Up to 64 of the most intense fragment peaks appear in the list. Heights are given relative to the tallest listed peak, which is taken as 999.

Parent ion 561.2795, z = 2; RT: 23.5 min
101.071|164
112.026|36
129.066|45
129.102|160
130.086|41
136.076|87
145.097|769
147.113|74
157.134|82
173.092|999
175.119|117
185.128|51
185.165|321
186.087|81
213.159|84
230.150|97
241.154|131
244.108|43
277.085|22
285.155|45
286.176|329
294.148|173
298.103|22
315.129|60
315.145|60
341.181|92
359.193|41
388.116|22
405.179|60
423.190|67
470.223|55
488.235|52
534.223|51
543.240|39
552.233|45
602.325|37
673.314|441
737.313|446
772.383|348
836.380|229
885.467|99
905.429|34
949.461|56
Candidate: TAIVGQEEM[Oxidation]K [0.99]
Modified residues: oxidation on M9 | Chemical formula: C46H80N12O18S | Cleavages seen: 7 of 9 | Observed mass: 1120.544 Da
Peak labels: 147.113 is y1, 294.148 is y2, 423.190 is y3, 552.233 is y4, 737.313 is y6, 836.380 is y7, 949.461 is y8, 173.092 is b2, 286.176 is b3, 129.102 is y1-H2O, 130.086 is y1-NH3, 230.150 is y2-CH4SO, 359.193 is y3-CH4SO, 405.179 is y3-H2O, 488.235 is y4-CH4SO, 534.223 is y4-H2O, 673.314 is y6-CH4SO, 772.383 is y7-CH4SO, 885.467 is y8-CH4SO, 145.097 is a2, 157.134 is internal AI-CO, 185.128 is internal AI, 185.165 is internal IV-CO, 186.087 is internal GQ, 213.159 is internal IV, 277.085 is internal EM[Oxidation], 285.155 is internal VGQ, 315.129 is internal GQE, 101.071 is imm(Q)

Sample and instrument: Organism: Synechococcus elongatus PCC 7942 = FACHB-805. Recorded for this sample: strain: PCC 7942; material: isolated thylakoid membranes; genotype: wild type; medium: BG11; treatment: growth light (40 µmol photons m-2 s-1); time: 14 days. Protein digestion was performed with trypsin. Instrument used: Q Exactive.